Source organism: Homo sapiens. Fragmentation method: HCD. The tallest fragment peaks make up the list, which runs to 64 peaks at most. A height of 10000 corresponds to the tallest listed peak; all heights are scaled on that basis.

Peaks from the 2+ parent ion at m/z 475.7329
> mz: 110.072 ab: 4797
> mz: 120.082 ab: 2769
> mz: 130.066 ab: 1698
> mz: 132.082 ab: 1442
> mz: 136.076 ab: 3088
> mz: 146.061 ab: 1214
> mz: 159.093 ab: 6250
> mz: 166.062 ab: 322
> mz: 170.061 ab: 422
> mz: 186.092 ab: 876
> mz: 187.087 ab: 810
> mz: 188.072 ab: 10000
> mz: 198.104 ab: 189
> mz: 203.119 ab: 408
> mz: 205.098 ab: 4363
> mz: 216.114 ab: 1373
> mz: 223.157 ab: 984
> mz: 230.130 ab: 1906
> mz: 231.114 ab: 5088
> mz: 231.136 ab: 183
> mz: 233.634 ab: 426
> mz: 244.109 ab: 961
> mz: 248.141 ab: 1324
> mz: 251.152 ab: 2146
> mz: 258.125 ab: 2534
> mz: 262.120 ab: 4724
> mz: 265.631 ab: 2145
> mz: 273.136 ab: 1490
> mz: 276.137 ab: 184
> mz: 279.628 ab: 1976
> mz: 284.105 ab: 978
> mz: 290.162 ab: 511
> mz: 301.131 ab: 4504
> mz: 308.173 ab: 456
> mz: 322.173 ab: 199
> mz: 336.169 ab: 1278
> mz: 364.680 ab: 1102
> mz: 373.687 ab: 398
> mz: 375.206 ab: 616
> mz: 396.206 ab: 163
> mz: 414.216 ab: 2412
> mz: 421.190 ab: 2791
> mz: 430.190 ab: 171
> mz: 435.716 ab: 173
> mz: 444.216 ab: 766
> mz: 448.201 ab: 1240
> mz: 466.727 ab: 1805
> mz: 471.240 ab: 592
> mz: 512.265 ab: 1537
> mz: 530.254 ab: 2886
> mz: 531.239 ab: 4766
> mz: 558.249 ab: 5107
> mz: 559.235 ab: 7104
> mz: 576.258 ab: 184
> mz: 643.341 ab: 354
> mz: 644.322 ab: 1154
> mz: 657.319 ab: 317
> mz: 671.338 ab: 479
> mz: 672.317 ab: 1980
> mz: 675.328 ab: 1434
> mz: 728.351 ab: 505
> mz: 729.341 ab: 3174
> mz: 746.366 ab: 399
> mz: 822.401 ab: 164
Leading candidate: QFYHLGW
Assignment confidence: very high
Competing matches: none
Modifications: none; Bond coverage: 6 of 6; Source protein: Methylthioribulose-1-phosphate dehydratase (APIP, Q96GX9); Protein positions: 34-40; Taxon: Homo sapiens; Precursor neutral mass: 949.451 Da; Residues the ladder does not order: none
Fragment matches: Imm-H 110.072, Imm-F 120.082, Imm-Y 136.076, Imm-W 159.093, y1-H2O 187.087, y1 205.098, internal HL-CO 223.157, y2-H2O 244.109, a2 248.141, internal HL 251.152, b2-H2O 258.125, y2 262.120, internal YH-CO 273.136, b2 276.137, b4-H2O 2+ 279.628, internal YH 301.131, internal HLG 308.173, b5-H2O 2+ 336.169, b6-H2O 2+ 364.680, b6 2+ 373.687, y3 375.206, internal YHL 414.216, b3-H2O 421.190, internal FYH 448.201, parent-H2O 2+ 466.727, internal YHLG 471.240, y4 512.265, b4-H2O 558.249, b4-NH3 559.235, b4 576.258, b5-H2O 671.338, b5-NH3 672.317, y5 675.328, b6-H2O 728.351, b6-NH3 729.341, b6 746.366, y6 822.401